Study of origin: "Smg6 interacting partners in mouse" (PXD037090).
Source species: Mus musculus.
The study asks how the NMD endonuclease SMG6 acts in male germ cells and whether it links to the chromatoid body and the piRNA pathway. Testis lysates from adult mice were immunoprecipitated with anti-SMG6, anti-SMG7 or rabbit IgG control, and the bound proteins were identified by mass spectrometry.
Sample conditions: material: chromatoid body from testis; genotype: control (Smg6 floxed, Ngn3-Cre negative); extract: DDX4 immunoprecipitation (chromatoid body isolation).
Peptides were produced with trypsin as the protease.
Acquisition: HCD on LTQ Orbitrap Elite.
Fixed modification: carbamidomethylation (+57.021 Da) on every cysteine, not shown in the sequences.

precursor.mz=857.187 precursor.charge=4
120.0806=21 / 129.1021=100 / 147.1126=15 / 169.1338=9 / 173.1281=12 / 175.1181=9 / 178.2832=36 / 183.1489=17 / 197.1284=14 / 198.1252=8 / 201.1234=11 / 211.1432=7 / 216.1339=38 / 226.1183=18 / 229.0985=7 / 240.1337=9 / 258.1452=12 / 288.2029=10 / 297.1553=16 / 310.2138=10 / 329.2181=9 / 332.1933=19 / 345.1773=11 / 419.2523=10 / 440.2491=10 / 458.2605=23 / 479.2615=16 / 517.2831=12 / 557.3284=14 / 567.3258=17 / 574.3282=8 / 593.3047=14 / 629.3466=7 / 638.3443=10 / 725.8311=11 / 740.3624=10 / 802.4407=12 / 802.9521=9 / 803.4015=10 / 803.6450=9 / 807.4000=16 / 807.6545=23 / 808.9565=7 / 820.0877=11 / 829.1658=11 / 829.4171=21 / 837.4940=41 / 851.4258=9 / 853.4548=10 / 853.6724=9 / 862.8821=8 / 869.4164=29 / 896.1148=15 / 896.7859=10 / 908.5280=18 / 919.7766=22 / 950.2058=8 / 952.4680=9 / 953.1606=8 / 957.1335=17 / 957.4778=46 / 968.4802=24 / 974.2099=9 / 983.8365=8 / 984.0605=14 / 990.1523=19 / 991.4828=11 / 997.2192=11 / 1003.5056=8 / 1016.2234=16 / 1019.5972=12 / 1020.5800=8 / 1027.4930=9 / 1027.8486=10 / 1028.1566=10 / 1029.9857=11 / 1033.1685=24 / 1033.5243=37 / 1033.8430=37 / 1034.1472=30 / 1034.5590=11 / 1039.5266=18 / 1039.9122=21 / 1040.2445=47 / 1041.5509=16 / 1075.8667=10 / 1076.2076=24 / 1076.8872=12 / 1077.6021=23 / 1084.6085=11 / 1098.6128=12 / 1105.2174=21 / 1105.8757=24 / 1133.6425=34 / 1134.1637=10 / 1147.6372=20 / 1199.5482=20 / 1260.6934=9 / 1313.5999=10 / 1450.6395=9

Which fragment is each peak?
147.1126 (y(1) +K), 332.1933 (y(3) +GQ), 479.2615 (y(4) +F), 240.1337 (y(4)^2), 593.3047 (y(5) +N), 297.1553 (y(5)^2), 740.3624 (y(6) +F), 869.4164 (y(7) +E), 968.4802 (y(8) +V), 1039.5266 (y(9) +A), 1199.5482 (y(10) +C), 1313.5999 (y(11) +N), 1450.6395 (y(12) +H), 725.8311 (y(12)^2), 957.1335 (y(24)^3), 990.1523 (y(25)^3 +V), 1033.1685 (y(26)^3 +E), 1075.8667 (y(27)^3 +K), 201.1234 (b(2) +IS), 329.2181 (b(3) +K), 458.2605 (b(4) +E), 557.3284 (b(5) +V), 802.4407 (b(14)^2), 908.5280 (b(16)^2 +VL), 820.0877 (b(21)^3), 896.1148 (b(23)^3 +VE), 129.1021 (y(1)-H2O), 258.1452 (y(2)-NH3), 440.2491 (b(4)-H2O), 173.1281 (a(2)), 345.1773 (internal SKE), 120.0806 (Imm-F), 1076.2076 (y(27)^3 isotope)

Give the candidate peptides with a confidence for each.
ISKEVLADRPLFPHVLCHNCAVEFNFGQK, probability 99%